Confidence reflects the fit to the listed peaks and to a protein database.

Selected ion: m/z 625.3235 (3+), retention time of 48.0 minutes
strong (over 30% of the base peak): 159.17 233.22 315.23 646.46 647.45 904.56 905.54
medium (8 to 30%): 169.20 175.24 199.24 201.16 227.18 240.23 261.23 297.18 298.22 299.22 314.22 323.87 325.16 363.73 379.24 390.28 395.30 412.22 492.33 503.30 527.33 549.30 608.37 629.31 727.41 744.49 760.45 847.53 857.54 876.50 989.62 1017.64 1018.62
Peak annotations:
m/z 646.46: y6
m/z 904.56: y9
m/z 159.17: imm(W)
m/z 315.23: b2
m/z 905.54: y9 isotope
m/z 647.45: y6 isotope
m/z 744.49: b6
m/z 549.30: y5
m/z 1017.64: y10
m/z 175.24: y1
m/z 298.22: b2-NH3
m/z 379.24: y3
m/z 727.41: b6-NH3
m/z 857.54: b7
m/z 323.87: y6++
m/z 492.33: y4
m/z 297.18: b2-H2O
m/z 1018.62: y10 isotope
m/z 847.53: y8
m/z 760.45: y7
Sequence: WQLDNSLIGSNPGLGFR (almost certain, 99%)
Mods: none | Elemental formula: C84H128N24O25 | Calculated monoisotopic mass: 1872.9482 Da | Mass error: +0.2 ppm | Explained intensity: 61% | Bonds covered: 11 of 16 | Residues the ladder does not order: W1-Q2, L3-S6, G15-F16

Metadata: Sample species: Apis mellifera. Recorded for this sample: material: hemocytes; extract: cell-surface tryptic shaving peptides. Proteins were proteolysed with trypsin. Fragment spectra were generated by HCD and measured on Orbitrap Exploris 240. MS2 resolution: low (0.5 m/z tolerance).